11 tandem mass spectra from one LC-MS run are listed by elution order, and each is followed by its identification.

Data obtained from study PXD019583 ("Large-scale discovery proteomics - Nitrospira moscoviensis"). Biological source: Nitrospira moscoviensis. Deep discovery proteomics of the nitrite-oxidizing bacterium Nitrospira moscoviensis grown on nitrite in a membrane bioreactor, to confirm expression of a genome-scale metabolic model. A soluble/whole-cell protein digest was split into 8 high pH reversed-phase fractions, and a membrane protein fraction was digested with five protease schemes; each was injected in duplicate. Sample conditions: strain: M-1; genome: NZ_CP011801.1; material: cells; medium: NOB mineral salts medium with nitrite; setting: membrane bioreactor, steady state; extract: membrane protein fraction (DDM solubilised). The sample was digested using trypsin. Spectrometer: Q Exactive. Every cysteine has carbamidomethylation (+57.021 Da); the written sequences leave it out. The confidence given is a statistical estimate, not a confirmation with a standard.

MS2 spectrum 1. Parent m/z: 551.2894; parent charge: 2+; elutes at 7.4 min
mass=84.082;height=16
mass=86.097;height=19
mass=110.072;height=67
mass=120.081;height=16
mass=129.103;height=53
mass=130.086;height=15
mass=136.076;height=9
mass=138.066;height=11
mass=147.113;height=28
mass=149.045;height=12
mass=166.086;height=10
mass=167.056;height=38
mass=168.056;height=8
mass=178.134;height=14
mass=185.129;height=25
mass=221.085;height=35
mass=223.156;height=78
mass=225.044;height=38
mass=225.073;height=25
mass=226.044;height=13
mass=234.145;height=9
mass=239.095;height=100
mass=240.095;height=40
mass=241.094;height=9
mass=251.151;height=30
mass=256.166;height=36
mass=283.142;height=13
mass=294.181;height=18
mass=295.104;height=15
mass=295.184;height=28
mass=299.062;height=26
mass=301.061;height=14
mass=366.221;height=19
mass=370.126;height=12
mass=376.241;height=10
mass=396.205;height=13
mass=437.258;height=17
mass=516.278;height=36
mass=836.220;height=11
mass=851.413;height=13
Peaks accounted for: 147.113 -> y1 | 234.145 -> y2 | 516.278 -> y5 | 251.151 -> b2 | 129.103 -> y1-H2O | 130.086 -> y1-NH3 | 396.205 -> b3-H2O | 223.156 -> a2 | 283.142 -> internal PGQ | 84.082 -> immonium K-NH3 | 86.097 -> immonium L/I | 110.072 -> immonium H | 136.076 -> immonium Y
Match: HIYATPGQSK
Conf.: fairly high, 90%
Alternatives: none found
Modified residues: none | Intensity explained: 38% | Neutral mass: 1100.564 Da

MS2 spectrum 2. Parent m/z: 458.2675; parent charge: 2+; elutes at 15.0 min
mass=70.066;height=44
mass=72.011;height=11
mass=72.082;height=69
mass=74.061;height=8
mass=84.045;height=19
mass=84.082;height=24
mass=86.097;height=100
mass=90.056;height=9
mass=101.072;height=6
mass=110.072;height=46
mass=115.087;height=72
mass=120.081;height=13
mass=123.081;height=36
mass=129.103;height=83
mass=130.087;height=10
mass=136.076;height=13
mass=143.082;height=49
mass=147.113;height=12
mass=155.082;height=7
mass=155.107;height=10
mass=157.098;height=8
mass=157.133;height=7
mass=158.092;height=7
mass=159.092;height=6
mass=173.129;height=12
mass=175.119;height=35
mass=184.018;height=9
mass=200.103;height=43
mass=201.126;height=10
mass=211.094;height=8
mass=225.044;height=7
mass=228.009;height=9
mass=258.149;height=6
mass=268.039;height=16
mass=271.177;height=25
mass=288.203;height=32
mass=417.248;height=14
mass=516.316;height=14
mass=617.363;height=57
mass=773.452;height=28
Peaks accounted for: 175.119 -> y1 | 288.203 -> y2 | 417.248 -> y3 | 516.316 -> y4 | 617.363 -> y5 | 773.452 -> y7 | 143.082 -> b2 | 200.103 -> b3 | 158.092 -> y1-NH3 | 271.177 -> y2-NH3 | 115.087 -> a2 | 129.103 -> internal GV-CO | 157.098 -> internal GV | 173.129 -> internal VT-CO | 201.126 -> internal VT | 72.082 -> immonium V | 74.061 -> immonium T | 84.045 -> immonium E-H2O | 86.097 -> immonium L/I
Match: AAGVTVELR
Conf.: high, 99%
Alternatives: none found
Modified residues: none | Intensity explained: 69% | Neutral mass: 914.520 Da

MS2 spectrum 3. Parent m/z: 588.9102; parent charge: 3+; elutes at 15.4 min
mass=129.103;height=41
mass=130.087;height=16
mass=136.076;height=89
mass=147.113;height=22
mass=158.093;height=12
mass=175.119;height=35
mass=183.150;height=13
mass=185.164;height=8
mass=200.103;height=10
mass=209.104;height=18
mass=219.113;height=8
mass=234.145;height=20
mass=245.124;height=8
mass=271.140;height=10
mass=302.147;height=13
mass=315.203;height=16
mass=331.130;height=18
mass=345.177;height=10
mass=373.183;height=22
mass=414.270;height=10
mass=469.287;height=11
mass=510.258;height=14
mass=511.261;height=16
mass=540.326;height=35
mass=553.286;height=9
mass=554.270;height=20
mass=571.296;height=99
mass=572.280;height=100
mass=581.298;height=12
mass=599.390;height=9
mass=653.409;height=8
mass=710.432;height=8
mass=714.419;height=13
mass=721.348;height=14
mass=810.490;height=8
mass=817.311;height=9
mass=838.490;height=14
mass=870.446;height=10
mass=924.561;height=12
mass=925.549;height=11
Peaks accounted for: 147.113 -> y1 | 234.145 -> y2 | 510.258 -> y4 | 581.298 -> y5 | 817.311 -> b8 | 129.103 -> y1-H2O | 130.087 -> y1-NH3 | 345.177 -> y3-H2O | 136.076 -> immonium Y
Match: GGGCHGYQYGM[+15.9949]AFESK
Conf.: fairly high, 90%
Alternatives: none found
Modified residues: oxidation on M11 | Intensity explained: 28% | Neutral mass: 1763.709 Da

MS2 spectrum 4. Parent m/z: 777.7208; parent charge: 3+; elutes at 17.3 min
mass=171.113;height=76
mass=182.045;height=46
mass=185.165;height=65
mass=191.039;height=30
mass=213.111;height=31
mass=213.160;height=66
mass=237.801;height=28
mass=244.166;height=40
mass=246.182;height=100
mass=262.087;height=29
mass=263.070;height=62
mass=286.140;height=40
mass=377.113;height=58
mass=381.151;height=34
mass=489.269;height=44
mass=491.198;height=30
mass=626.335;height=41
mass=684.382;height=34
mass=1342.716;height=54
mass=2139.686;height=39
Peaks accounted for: 246.182 -> y2 | 489.269 -> y4 | 171.113 -> b2 | 286.140 -> b3 | 377.113 -> internal DM[+15.9949]N | 381.151 -> internal HQD
Match: AVDM[+15.9949]NAQGFGTLKVQEHQDVK
Conf.: fairly high, 90%
Alternatives: none found
Modified residues: oxidation on M4 | Intensity explained: 37% | Neutral mass: 2330.141 Da

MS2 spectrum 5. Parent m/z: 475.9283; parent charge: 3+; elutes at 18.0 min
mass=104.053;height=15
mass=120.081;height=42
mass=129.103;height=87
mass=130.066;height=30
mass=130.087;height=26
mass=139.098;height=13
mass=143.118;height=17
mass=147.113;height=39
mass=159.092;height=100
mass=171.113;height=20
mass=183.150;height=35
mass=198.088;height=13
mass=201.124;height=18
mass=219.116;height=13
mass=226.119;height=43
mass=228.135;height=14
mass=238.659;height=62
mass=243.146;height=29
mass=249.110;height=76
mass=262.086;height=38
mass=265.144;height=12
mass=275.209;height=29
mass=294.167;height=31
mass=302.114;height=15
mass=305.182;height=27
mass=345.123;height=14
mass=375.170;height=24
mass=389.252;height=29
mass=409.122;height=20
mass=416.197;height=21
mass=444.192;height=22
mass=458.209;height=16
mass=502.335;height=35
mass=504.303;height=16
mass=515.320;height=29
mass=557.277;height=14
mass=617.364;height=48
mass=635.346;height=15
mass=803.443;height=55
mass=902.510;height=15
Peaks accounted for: 147.113 -> y1 | 305.182 -> y3 | 515.320 -> y5 | 294.167 -> b2 | 504.303 -> b4 | 635.346 -> b5 | 129.103 -> y1-H2O | 130.087 -> y1-NH3 | 201.124 -> y4-NH3^2 | 104.053 -> immonium M | 120.081 -> immonium F
Match: RHPIMFEPLTGK
Conf.: high, 99%
Alternatives: none found
Modified residues: none | Intensity explained: 28% | Neutral mass: 1424.763 Da
Probable second peptide in the scan: LGGM[+15.9949]M[+15.9949]VWDLNKK/3 at m/z 475.24, with 171.113 -> b2 | 228.135 -> b3 | 275.209 -> y2 | 375.170 -> b4 | 389.252 -> y3 | 502.335 -> y4 | 617.364 -> y5 | 803.443 -> y6 | 902.510 -> y7

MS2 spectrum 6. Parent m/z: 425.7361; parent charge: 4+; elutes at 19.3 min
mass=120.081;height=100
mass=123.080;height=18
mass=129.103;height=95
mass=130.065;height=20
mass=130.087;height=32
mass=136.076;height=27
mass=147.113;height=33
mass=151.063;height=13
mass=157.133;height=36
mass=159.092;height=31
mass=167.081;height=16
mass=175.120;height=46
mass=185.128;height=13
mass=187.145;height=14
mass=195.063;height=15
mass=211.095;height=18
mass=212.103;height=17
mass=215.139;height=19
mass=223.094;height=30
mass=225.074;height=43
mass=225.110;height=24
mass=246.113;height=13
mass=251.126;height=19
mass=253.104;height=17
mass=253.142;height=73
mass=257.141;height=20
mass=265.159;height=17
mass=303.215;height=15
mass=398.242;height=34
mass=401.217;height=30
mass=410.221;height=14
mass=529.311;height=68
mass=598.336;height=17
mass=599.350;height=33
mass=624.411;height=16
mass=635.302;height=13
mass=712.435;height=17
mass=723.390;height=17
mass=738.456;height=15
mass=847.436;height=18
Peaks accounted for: 147.113 -> y1 | 303.215 -> y2 | 529.311 -> y4 | 265.159 -> y4^2 | 847.436 -> b7 | 129.103 -> y1-H2O | 130.087 -> y1-NH3
Match: TM[+15.9949]SLRLELPNPERK
Conf.: fairly high, 90%
Alternatives: none found
Modified residues: oxidation on M2 | Intensity explained: 25% | Neutral mass: 1698.915 Da

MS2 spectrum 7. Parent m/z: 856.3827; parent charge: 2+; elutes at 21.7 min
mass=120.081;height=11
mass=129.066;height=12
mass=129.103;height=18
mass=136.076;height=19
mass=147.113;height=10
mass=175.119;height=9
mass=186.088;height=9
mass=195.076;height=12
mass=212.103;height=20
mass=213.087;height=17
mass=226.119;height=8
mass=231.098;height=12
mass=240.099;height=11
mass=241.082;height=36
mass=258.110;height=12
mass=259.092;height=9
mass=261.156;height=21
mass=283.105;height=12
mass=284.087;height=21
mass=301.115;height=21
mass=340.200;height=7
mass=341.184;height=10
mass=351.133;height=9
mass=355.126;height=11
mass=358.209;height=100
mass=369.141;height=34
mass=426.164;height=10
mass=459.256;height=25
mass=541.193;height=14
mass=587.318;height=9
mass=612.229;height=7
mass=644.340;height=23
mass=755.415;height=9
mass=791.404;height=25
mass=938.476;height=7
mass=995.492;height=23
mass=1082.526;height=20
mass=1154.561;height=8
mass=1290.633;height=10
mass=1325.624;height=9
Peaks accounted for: 147.113 -> y1 | 261.156 -> y2 | 358.209 -> y3 | 459.256 -> y4 | 587.318 -> y6 | 644.340 -> y7 | 791.404 -> y8 | 938.476 -> y9 | 995.492 -> y10 | 1082.526 -> y11 | 1325.624 -> y14 | 259.092 -> b2 | 129.103 -> y1-H2O | 340.200 -> y3-H2O | 341.184 -> y3-NH3 | 241.082 -> b2-H2O | 369.141 -> b3-H2O | 426.164 -> b4-H2O | 541.193 -> b5-H2O | 612.229 -> b6-H2O | 231.098 -> a2 | 129.066 -> internal GA | 186.088 -> internal QG | 212.103 -> internal PN | 240.099 -> internal EQ-H2O | 258.110 -> internal EQ | 301.115 -> internal QGD | 120.081 -> immonium F
Match: EEQGDASGFFGGATPNK
Conf.: high, 99%
Alternatives: none found
Modified residues: none | Intensity explained: 79% | Neutral mass: 1710.751 Da

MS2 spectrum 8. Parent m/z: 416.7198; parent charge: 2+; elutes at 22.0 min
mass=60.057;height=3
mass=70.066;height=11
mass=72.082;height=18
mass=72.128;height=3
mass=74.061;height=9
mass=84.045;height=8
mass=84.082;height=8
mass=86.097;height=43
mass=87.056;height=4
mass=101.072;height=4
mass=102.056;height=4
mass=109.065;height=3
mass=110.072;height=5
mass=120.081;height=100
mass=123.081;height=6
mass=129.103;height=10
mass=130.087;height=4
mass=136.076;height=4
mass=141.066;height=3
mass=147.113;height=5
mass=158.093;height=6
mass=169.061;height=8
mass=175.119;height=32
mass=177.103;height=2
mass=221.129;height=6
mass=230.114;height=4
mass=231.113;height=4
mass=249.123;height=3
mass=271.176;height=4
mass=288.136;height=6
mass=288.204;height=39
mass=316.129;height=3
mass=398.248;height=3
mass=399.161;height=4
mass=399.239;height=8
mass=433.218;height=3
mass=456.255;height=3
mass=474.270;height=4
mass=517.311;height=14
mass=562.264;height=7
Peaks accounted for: 175.119 -> y1 | 288.204 -> y2 | 517.311 -> y4 | 169.061 -> b2 | 316.129 -> b3 | 158.093 -> y1-NH3 | 271.176 -> y2-NH3 | 399.239 -> y3-NH3 | 84.045 -> a1 | 141.066 -> a2 | 288.136 -> a3 | 221.129 -> internal FT-CO | 230.114 -> internal TQ | 231.113 -> internal FT-H2O | 249.123 -> internal FT | 74.061 -> immonium T | 86.097 -> immonium L/I | 101.072 -> immonium Q | 120.081 -> immonium F
Match: [-17.0265]-QGFTQLR
Conf.: fairly high, 95%
Alternatives: none found
Modified residues: cyclisation to pyroglutamate on the N-terminus | Intensity explained: 73% | Neutral mass: 831.425 Da

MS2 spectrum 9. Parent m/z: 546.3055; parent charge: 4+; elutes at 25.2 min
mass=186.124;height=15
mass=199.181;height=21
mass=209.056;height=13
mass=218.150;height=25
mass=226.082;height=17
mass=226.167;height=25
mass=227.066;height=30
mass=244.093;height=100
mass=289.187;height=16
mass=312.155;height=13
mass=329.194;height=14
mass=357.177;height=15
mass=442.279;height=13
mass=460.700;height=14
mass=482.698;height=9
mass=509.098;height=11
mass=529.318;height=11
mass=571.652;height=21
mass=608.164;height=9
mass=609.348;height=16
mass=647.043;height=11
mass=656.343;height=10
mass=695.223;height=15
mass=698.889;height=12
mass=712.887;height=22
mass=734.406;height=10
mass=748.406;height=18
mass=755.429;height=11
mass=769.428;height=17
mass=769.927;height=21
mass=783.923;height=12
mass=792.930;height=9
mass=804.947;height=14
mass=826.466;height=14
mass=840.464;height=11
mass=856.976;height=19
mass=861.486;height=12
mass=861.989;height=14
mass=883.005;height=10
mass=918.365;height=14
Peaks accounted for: 218.150 -> y2 | 289.187 -> y3 | 856.976 -> y16^2 | 571.652 -> y16^3 | 609.348 -> y17^3 | 647.043 -> y18^3 | 244.093 -> b2 | 357.177 -> b3 | 712.887 -> y13-NH3^2 | 769.428 -> y14-NH3^2 | 226.082 -> b2-H2O | 227.066 -> b2-NH3 | 769.927 -> y14-NH3^2 isotope
Match: DQLIGTLRQEAADRNVIAAK
Conf.: fairly high, 90%
Alternatives: none found
Modified residues: none | Intensity explained: 48% | Neutral mass: 2181.193 Da

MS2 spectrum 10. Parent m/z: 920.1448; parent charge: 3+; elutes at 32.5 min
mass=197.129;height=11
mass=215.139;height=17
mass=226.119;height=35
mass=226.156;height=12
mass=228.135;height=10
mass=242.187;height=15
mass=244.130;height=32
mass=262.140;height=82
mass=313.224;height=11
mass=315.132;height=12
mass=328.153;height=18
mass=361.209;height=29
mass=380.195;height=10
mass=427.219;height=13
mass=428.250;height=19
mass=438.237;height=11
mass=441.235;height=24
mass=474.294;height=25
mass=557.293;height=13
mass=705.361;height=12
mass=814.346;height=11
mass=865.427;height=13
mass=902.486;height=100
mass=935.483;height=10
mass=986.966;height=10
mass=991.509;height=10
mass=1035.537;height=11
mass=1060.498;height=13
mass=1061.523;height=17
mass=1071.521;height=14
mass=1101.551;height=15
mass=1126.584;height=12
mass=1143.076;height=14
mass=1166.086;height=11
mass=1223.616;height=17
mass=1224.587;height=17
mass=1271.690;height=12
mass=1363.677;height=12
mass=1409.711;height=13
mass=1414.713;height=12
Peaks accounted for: 262.140 -> y2 | 361.209 -> y3 | 474.294 -> y4 | 1271.690 -> y11 | 1166.086 -> y20^2 | 313.224 -> b3 | 428.250 -> b4 | 557.293 -> b5 | 1143.076 -> b20^2 | 244.130 -> y2-H2O | 427.219 -> internal PLTD
Match: ALKDEGFDIHVFDRNTPLTDIVDK
Conf.: fairly high, 90%
Alternatives: none found
Modified residues: none | Intensity explained: 34% | Neutral mass: 2757.413 Da

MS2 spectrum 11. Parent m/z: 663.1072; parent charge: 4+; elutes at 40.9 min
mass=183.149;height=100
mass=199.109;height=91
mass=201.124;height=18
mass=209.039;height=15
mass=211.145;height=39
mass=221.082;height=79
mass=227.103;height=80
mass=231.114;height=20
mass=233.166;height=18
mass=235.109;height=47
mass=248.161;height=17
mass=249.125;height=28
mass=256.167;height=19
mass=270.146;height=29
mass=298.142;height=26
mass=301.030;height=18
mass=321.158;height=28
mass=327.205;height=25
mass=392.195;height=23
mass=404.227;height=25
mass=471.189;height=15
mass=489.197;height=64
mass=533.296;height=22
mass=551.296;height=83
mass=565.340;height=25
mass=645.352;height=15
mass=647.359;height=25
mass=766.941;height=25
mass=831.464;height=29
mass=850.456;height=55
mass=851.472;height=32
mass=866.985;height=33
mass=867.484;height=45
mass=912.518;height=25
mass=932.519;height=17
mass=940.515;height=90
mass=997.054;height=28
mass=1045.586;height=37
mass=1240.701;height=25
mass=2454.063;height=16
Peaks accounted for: 404.227 -> y3 | 551.296 -> y4 | 850.456 -> y6 | 766.941 -> y12^2 | 831.464 -> y13^2 | 866.985 -> y14^2 | 940.515 -> y15^2 | 997.054 -> y16^2 | 1045.586 -> y17^2 | 298.142 -> b3 | 647.359 -> y5-NH3 | 270.146 -> a3 | 489.197 -> internal PEFD | 867.484 -> y14^2 isotope
Match: APEFDPIFAEVREGLKWLFQTR
Conf.: fairly high, 90%
Alternatives: none found
Modified residues: none | Intensity explained: 41% | Neutral mass: 2648.400 Da